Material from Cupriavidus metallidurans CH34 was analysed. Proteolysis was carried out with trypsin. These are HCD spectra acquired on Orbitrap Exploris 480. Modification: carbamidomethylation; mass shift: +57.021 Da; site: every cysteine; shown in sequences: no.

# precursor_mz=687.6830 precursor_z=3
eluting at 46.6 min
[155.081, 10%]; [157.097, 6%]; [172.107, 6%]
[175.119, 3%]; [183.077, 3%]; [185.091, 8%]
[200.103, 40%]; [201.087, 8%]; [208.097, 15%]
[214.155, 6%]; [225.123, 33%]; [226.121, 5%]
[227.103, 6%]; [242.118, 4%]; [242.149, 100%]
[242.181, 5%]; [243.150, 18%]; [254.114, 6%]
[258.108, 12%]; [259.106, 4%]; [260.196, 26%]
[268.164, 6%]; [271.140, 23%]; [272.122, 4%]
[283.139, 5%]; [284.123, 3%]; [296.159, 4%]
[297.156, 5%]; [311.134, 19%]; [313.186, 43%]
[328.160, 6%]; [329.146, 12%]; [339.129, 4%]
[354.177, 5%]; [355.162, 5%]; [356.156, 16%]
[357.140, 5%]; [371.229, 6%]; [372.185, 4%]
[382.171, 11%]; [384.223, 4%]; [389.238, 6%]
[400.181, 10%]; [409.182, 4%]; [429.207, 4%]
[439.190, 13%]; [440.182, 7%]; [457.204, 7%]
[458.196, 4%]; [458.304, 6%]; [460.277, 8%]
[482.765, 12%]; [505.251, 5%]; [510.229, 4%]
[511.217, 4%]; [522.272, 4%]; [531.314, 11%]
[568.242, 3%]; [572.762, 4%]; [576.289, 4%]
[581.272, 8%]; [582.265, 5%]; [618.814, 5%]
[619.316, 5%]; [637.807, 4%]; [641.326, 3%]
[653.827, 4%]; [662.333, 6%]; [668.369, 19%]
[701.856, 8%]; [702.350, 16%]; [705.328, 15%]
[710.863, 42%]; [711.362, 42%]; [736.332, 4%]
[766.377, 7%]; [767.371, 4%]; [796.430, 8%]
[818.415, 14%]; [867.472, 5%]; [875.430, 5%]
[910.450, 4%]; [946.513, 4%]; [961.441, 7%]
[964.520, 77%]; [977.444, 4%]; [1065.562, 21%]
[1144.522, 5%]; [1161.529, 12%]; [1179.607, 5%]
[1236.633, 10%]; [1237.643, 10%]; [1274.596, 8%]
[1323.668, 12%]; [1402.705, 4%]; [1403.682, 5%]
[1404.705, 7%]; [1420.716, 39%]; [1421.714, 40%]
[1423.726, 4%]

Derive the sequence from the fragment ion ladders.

The 3+ precursor at m/z 687.6830 corresponds to a neutral mass of 2060.027 Da.

y ions read from the C-terminal end; the starting point is water plus a proton (19.018):
y2 260.196: +241.178 = a gap that fits K + L/I (order open)
y3 389.238: +129.042 = E
y4 460.277: +71.039 = A
y5 531.314: +71.037 = A
y6 668.369: +137.055 = H
y7 796.430: +128.061 = Q
y8 867.472: +71.042 = A
y9 964.520: +97.048 = P
y10 1065.562: +101.042 = T
y11 1179.607: +114.045 = N
y12 1236.633: +57.026 = G
y13 1323.668: +87.035 = S
y14 1420.716: +97.048 = P
Last y -> MH+ (whole peptide): 640.32 = a gap of unknown composition

b series, reading in from the N-terminus, initial value a proton (1.007):
b2 242.149: +241.142 = a gap that fits L/I + Q (order open)
b3 313.186: +71.037 = A
b4 384.223: +71.037 = A
b ion 641.326: +257.103 = a gap that fits A + W, or C(+57.02) + P, or E + Q (order open)

These singly charged ions give only part of the sequence: [gap 241.142]AA[gap 257.103]PSGNTPAQHAAE[gap 241.178].

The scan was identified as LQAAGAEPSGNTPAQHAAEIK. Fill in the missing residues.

Gap 241.142 -> LQ (241.143)
Gap 257.103 -> GAE (257.101)
Gap 241.178 -> IK (241.179)
Calculated mass 2060.029 Da; observed 2060.027 Da.

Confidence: confident, 99%
Annotated peaks:
  157.097 int. PS-CO
  172.107 int. QA-CO
  183.077 int. AE-H2O
  185.091 int. PS
  200.103 int. QA
  201.087 int. AE
  214.155 a2+
  225.123 b2-NH3+
  227.103 int. EP
  242.149 b2+
  243.150 b2+ 13C
  254.114 int. AAE-H2O
  258.108 int. GAE
  260.196 y2+
  271.140 int. QAA
  272.122 int. AAE
  296.159 b3-NH3+
  297.156 int. PAQ
  313.186 b3+
  328.160 int. QAAG
  329.146 int. AGAE
  355.162 int. GAEP
  356.156 int. PSGN
  371.229 y3-H2O+
  384.223 b4+
  389.238 y3+
  409.182 int. HAAE
  457.204 int. PSGNT
  460.277 y4+
  482.765 y9++
  505.251 int. PAQHA
  531.314 y5+
  576.289 int. PAQHAA
  618.814 y12++
  619.316 y12++ 13C
  641.326 b7+
  653.827 y13-NH3++
  662.333 y13++
  668.369 y6+
  701.856 y14-H2O++
  702.350 y14-NH3++
  710.863 y14++
  711.362 y14++ 13C
  766.377 y15-H2O++
  796.430 y7+
  867.472 y8+
  910.450 y19++
  946.513 y9-H2O+
  964.520 y9+
  1065.562 y10+
  1179.607 y11+
  1236.633 y12+
  1237.643 y12+ 13C
  1323.668 y13+
  1402.705 y14-H2O+
  1403.682 y14-NH3+
  1420.716 y14+
  1421.714 y14+ 13C